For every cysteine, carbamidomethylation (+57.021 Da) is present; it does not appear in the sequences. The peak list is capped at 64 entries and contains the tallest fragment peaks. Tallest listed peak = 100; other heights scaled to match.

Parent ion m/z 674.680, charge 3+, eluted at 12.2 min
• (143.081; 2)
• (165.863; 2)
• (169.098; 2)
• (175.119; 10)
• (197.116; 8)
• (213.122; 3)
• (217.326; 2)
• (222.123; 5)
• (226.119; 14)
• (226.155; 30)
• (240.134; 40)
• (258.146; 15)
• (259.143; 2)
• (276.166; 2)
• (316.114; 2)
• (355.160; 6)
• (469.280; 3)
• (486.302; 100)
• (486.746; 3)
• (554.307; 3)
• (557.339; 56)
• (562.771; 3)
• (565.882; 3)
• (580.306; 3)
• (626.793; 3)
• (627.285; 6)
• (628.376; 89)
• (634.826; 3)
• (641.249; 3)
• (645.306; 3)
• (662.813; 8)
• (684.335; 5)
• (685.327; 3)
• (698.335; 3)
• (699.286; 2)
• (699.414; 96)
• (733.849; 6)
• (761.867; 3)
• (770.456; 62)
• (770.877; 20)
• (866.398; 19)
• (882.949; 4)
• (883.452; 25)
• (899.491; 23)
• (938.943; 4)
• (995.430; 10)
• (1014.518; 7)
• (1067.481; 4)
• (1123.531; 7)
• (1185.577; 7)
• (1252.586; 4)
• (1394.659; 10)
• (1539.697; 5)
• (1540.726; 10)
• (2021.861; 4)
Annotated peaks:
ion	m/z
y1 +R	175.119
y2 +T	276.166
y4 +PI	486.302
y5 +A	557.339
y6 +A	628.376
y7 +A	699.414
y8 +A	770.456
y9 +E	899.491
y10 +D	1014.518
y12 +GN	1185.577
y17++	882.949
b2 +KE	258.146
b10	1123.531
b11 +E	1252.586
b11++	626.793
b13 +AA	1394.659
y2-NH3	259.143
y4-NH3	469.280
y15-NH3++	761.867
y18-NH3++	938.943
b2-H2O	240.134
b3-H2O++	169.098
internal AA	143.081
internal PQ	226.119
internal PK	226.155
internal DEA	316.114
internal PQE	355.160
internal PKPQE	580.306
internal PQEGND	641.249
Interpretation: KEPKPQEGNDEAAAAPITR, 0.99
Theoretical neutral mass: 2021.0178 Da
Intensity explained: 78%
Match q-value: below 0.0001
Species: Sordaria macrospora
Residues the ladder does not order: K1-E2, P3-E7, G8-N9, P16-I17

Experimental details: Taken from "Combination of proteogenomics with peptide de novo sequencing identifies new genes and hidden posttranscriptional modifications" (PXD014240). The sample was obtained from Sordaria macrospora. Recorded for this sample: strain: R19027 (wild type); genotype: wild type; genome: PRJNA391581; material: mycelium; time: 7 days; medium: BMM liquid medium; method: trypsin digestion, pH 8. The digest was prepared with trypsin.